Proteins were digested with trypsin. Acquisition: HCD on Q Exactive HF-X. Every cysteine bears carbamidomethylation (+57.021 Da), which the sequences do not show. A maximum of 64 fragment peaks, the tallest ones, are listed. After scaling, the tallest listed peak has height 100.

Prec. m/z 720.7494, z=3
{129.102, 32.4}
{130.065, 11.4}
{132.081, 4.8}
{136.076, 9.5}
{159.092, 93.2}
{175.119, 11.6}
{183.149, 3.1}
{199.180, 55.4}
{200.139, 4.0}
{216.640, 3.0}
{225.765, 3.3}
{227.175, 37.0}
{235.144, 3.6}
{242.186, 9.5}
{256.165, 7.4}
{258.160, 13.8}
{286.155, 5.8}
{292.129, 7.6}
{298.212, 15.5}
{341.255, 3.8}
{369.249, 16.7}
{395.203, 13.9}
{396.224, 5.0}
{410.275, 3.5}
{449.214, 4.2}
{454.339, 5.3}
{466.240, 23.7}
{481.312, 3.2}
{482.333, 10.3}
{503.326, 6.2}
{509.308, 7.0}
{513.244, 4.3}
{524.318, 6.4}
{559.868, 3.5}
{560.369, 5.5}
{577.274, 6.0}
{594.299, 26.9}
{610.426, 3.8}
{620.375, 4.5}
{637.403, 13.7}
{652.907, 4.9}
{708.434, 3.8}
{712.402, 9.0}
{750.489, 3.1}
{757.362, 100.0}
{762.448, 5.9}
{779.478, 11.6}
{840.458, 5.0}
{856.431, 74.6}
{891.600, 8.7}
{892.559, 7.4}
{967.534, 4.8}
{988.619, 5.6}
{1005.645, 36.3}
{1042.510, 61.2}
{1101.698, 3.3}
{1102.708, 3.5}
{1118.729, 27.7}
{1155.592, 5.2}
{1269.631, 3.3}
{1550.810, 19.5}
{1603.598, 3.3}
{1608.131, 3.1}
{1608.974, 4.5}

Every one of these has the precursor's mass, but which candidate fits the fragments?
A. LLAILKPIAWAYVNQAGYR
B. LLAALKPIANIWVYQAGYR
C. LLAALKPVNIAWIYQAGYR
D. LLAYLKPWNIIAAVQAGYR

Result: B, LLAALKPIANIWVYQAGYR.

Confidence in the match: 0.99
Ions assigned: {"immonium Y": 136.076, "immonium W": 159.092, "y1": 175.119, "a2": 199.180, "b2": 227.175, "internal-LK": 242.186, "internal-LAA": 256.165, "internal-WV-CO": 258.160, "internal-WV": 286.155, "internal-YQ": 292.129, "b3": 298.212, "a4": 341.255, "b4": 369.249, "y3": 395.203, "internal-PIAN": 396.224, "internal-ALKP": 410.275, "y4-NH3": 449.214, "a5": 454.339, "y4": 466.240, "b5": 482.333, "b10^2": 503.326, "internal-PIANI": 509.308, "y8-NH3^2": 513.244, "b11^2": 559.868, "y5-NH3": 577.274, "y5": 594.299, "b6": 610.426, "b12^2": 652.907, "y6": 757.362, "y7": 856.431, "b9": 891.600, "y17^2": 967.534, "b10-NH3": 988.619, "b10": 1005.645, "y8": 1042.510, "b11-NH3": 1101.698, "b11-NH3 isotope": 1102.708, "b11": 1118.729, "y9": 1155.592, "y10": 1269.631, "y13": 1550.810}